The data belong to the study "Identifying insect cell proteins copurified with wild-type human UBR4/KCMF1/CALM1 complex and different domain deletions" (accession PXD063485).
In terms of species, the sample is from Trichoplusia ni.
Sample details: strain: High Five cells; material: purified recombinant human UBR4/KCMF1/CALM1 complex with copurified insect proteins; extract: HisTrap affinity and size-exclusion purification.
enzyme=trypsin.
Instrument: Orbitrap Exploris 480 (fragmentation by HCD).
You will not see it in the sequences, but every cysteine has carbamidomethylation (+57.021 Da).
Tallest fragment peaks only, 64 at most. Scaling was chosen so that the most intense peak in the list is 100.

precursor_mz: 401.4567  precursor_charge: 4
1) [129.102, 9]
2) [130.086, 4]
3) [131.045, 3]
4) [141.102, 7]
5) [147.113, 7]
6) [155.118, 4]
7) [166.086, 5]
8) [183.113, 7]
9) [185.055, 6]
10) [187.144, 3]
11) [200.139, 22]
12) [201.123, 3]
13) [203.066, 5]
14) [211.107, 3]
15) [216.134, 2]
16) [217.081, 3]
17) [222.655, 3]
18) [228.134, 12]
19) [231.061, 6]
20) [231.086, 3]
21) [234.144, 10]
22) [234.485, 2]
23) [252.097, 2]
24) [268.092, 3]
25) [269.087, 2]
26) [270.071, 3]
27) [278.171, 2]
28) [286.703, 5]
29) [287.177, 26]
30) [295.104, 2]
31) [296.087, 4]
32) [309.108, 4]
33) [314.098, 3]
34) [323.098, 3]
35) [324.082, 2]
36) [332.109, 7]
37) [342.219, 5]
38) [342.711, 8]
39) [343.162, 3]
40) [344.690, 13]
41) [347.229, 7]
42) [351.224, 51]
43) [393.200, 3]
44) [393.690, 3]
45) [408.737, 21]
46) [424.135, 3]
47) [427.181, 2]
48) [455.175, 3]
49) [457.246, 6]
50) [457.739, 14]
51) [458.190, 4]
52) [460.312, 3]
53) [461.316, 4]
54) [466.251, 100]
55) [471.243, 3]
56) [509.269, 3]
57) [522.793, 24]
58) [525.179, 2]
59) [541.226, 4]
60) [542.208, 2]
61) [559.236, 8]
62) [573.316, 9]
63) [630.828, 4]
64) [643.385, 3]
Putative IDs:
#1 NLDDTIDDERLRK (confidence 99%)
Modifications: none
Theoretical neutral mass: 1601.8009 Da
Precursor error: -2.0 ppm
Matched intensity: 68%
Backbone bonds with an ion: 9 of 12
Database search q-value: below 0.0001
Protein's organism: Trichoplusia ni
Neutral mass: 1601.798 Da
Residues whose order the peaks leave open: N1-L2, R10-R12
Assignments:
y1-H2O: 129.102
y1-NH3: 130.086
y1: 147.113
a2: 200.139
DD-CO internal: 203.066
b2-NH3: 211.107
DT internal: 217.081
b2: 228.134
DD internal: 231.061
y5³⁺: 234.485
y4²⁺: 286.703
DDT-H2O internal: 314.098
DDT internal: 332.109
y5-H2O²⁺: 342.219
y5-NH3²⁺: 342.711
b3: 343.162
y5²⁺: 351.224
y6²⁺: 408.737
y7-H2O²⁺: 457.246
y7-NH3²⁺: 457.739
b4: 458.190
y7²⁺: 466.251
y8²⁺: 522.793
b5-H2O: 541.226
b5-NH3: 542.208
b5: 559.236
y9²⁺: 573.316
y10²⁺: 630.828